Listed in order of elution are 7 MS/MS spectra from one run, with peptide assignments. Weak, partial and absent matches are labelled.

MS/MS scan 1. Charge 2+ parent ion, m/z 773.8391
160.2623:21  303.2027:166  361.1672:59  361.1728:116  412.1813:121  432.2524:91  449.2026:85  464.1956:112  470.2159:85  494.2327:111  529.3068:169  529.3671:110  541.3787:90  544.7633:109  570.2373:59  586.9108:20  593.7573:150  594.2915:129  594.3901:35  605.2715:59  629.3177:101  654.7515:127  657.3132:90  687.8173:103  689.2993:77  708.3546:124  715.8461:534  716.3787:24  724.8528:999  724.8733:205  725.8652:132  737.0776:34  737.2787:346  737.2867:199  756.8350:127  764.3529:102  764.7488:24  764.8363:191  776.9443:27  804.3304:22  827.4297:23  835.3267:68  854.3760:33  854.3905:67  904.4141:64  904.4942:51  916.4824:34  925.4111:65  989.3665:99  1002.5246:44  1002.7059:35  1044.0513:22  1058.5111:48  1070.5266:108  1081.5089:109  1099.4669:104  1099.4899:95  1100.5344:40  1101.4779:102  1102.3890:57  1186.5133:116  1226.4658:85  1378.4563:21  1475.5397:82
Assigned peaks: 361.1728 b4, 432.2524 y3, 529.3068 y4, 544.7633 y11-H3PO4²⁺, 593.7573 y11²⁺, 724.8528 precursor-H3PO4²⁺, 764.3529 b9, 764.8363 precursor-H2O²⁺, 827.4297 y8-H3PO4, 854.3760 y7, 925.4111 y8, 1099.4669 y10, 1186.5133 y11, 1226.4658 b13-H2O
Best match: SSSVSSSAASS[+79.9663]PERK (confidence 85%); alternatively SSSVSSSAAS[+79.9663]SPERK (confidence 15%)
These differ only in where the modification sits.

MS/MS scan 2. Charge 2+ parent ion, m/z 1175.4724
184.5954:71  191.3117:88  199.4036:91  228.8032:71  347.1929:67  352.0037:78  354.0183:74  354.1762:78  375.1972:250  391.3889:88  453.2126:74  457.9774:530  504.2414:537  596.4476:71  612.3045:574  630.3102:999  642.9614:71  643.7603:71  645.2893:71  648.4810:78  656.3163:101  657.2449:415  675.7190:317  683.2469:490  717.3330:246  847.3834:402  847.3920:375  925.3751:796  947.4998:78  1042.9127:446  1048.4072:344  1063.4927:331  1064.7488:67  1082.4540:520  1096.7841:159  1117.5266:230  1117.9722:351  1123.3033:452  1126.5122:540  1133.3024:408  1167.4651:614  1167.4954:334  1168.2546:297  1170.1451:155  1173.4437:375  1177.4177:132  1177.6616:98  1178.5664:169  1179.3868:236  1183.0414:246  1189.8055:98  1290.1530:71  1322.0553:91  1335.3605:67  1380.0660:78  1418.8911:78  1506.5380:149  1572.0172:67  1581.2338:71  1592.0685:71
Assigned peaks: 375.1972 y3, 504.2414 y4, 612.3045 b6-H2O, 630.3102 b6, 717.3330 b7
Best match: SSLVNESETNQNSSSDS[+79.9663]EAER (confidence 20%); alternatively SSLVNESETNQNSSS[+79.9663]DSEAER (confidence 15%); alternatively SSLVNESETNQNSS[+79.9663]SDSEAER (confidence 10%); alternatively SSLVNESETNQNS[+79.9663]SSDSEAER (confidence 10%)
These differ only in where the modification sits.

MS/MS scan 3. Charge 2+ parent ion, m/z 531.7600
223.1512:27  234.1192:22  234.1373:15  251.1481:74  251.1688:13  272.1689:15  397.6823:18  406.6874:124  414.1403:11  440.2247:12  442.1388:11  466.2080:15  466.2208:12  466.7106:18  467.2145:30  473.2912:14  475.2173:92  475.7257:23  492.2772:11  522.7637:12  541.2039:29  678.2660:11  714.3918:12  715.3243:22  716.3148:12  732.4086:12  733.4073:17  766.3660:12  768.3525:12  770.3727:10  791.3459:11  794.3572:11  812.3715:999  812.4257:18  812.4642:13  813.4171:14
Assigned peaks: 223.1512 a2, 251.1481 b2, 272.1689 y2, 397.6823 y6-H2O²⁺, 406.6874 y6²⁺, 442.1388 PY[+79.9663]T internal, 466.2080 y7-H2O²⁺, 466.7106 y7-NH3²⁺, 475.2173 y7²⁺, 522.7637 precursor-H2O²⁺, 541.2039 PY[+79.9663]TV internal, 715.3243 y5, 791.3459 b6, 794.3572 y6-H2O, 812.3715 y6
Best match: LHPY[+79.9663]TVPR (confidence 95%)

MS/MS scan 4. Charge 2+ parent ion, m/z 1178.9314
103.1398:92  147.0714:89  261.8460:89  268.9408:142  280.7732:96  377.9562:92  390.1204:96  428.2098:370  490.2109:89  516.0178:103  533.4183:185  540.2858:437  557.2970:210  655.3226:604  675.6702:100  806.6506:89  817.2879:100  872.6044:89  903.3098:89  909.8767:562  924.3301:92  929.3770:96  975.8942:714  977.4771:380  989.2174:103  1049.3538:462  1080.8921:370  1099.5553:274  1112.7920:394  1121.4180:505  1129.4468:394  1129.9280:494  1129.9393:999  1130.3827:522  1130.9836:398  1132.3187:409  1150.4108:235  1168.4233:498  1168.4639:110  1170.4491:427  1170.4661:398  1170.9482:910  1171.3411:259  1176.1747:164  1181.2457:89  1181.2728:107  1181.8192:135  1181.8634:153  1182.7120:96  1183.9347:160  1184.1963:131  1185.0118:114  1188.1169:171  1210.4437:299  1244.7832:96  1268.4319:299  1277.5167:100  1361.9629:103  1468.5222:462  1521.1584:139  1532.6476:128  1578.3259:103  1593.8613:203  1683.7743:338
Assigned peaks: 540.2858 y4, 655.3226 y5, 1129.9393 precursor-H3PO4²⁺, 1150.4108 y19²⁺, 1170.4661 y10-H3PO4, 1268.4319 y10, 1468.5222 y12
Best match: GTLDEEDEEADS[+79.9663]DTDDIDHR (confidence 55%); alternatively GTLDEEDEEADSDT[+79.9663]DDIDHR (confidence 30%)
These differ only in where the modification sits.

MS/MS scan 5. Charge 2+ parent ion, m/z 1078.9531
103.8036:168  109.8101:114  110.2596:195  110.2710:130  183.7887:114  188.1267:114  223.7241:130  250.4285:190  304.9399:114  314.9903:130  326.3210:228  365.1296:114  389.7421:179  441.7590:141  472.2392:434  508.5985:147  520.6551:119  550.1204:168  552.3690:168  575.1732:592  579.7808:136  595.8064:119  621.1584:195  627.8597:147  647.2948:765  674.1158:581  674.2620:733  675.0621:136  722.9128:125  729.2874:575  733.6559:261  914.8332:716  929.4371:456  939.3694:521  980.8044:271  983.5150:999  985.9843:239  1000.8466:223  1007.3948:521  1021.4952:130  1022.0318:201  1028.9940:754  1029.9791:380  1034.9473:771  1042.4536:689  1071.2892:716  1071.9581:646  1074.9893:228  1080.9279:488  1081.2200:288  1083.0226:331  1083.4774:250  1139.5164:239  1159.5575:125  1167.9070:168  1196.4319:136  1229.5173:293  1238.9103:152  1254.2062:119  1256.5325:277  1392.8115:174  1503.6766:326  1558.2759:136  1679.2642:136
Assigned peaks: 647.2948 b6, 1029.9791 precursor-H3PO4²⁺, 1042.4536 y8, 1139.5164 y9
Best match: LSDTTEY[+79.9663]QPILSSY[+79.9663]SHR (confidence 25%); alternatively LSDTTEY[+79.9663]QPILS[+79.9663]SYSHR (confidence 10%); alternatively LSDTTEY[+79.9663]QPILSS[+79.9663]YSHR (confidence 5%)
These differ only in where the modification sits.

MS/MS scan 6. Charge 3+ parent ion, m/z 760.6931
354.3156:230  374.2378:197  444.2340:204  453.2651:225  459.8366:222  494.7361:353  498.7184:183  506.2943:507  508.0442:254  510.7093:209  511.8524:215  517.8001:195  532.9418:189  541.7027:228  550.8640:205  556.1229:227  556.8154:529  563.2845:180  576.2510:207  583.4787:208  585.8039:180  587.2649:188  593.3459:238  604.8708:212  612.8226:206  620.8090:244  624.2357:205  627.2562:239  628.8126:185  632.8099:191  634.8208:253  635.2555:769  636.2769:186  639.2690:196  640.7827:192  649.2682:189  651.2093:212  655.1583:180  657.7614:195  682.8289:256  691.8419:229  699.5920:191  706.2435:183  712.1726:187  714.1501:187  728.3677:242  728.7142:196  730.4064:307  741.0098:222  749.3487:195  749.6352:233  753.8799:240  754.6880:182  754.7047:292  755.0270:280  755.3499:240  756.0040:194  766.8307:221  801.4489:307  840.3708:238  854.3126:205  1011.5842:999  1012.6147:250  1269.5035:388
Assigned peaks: 374.2378 y3, 506.2943 y9²⁺, 556.8154 y10²⁺, 635.2555 b12²⁺, 706.2435 b6-H2O, 730.4064 y6, 754.6880 precursor-H2O³⁺, 755.0270 precursor-NH3³⁺, 766.8307 b15-H2O²⁺, 801.4489 y7, 1011.5842 y9, 1269.5035 b12
Best match: KDPES[+79.9663]SGSATQTPLAQDINIK (confidence 25%); alternatively KDPESSGS[+79.9663]ATQTPLAQDINIK (confidence 25%); alternatively KDPESS[+79.9663]GSATQTPLAQDINIK (confidence 20%); alternatively KDPESSGSAT[+79.9663]QTPLAQDINIK (confidence 20%)
These differ only in where the modification sits.

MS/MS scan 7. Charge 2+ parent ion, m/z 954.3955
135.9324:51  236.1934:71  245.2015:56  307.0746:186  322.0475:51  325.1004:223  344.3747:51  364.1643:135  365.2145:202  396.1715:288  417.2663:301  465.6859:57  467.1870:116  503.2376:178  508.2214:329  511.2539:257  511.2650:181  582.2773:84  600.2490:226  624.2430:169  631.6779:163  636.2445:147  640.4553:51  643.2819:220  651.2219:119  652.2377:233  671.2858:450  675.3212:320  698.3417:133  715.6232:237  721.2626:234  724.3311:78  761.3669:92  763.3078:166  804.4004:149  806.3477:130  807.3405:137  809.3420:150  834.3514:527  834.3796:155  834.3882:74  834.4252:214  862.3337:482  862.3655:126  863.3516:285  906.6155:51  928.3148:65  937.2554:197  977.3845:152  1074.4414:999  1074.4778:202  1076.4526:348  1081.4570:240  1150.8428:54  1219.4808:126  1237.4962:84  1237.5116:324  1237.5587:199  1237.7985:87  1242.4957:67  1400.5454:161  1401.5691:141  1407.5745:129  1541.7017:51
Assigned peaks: 508.2214 b4, 600.2490 LYC[+57.0215]Y internal, 671.2858 b5, 834.3514 b6, 862.3337 y12²⁺, 862.3655 y6, 977.3845 y7, 1074.4414 y8, 1219.4808 y9-H2O, 1237.4962 y9
Best match: ALYC[+57.0215]YYPDTEEIY[+79.9663]K (confidence 90%)

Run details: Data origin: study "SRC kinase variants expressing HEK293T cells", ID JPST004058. Taxon: Homo sapiens. Experimental condition: strain: HEK293T; material: cell lysate; extract: TiO2 phosphopeptide enrichment. Protease used: trypsin.